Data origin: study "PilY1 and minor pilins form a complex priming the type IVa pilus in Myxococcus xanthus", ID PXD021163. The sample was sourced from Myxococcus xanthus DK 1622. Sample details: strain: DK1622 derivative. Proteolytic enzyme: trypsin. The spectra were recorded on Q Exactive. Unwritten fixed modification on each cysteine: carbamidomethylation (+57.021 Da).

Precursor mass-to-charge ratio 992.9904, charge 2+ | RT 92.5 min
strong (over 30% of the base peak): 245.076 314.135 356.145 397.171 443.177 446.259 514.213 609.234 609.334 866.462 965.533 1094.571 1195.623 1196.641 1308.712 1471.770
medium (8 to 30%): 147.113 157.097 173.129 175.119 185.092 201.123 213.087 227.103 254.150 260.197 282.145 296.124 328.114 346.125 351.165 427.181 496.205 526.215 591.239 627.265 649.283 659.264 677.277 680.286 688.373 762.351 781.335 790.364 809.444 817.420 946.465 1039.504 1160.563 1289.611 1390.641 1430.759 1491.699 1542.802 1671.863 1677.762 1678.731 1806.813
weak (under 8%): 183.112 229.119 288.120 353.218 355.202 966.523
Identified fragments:
147.113,y1
157.097,a2
173.129,internal-SI-CO
183.112,internal-SI-H2O
185.092,b2
201.123,internal-SI
227.103,internal-PE
229.119,internal-EV
260.197,y2
296.124,b3-H2O
314.135,b3
356.145,internal-PEE
427.181,internal-PEEA
443.177,b4
446.259,y4
496.205,b5-H2O
514.213,b5
609.334,y5
649.283,a6
659.264,b6-H2O
677.277,b6
790.364,b7
809.444,y7
866.462,y8
965.533,y9
1094.571,y10
1195.623,y11
1308.712,y12
1471.770,y13
1542.802,y14
1671.863,y15
Top candidate: SPEEAYLTEVGSIYGELK (firm)
Modifications: none
Elemental formula: C89H137N19O32
Calculated mass: 1983.9677 Da
Mass error: -0.7 ppm
Intensity explained: 62%
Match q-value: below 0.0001
Protein: Aldehyde dehydrogenase (MXAN_6986, Q1CWX3)
Protein positions: 68-85
Taxon: Myxococcus xanthus
Residues the ladder does not order: S1-P2, S12-I13, G15-E16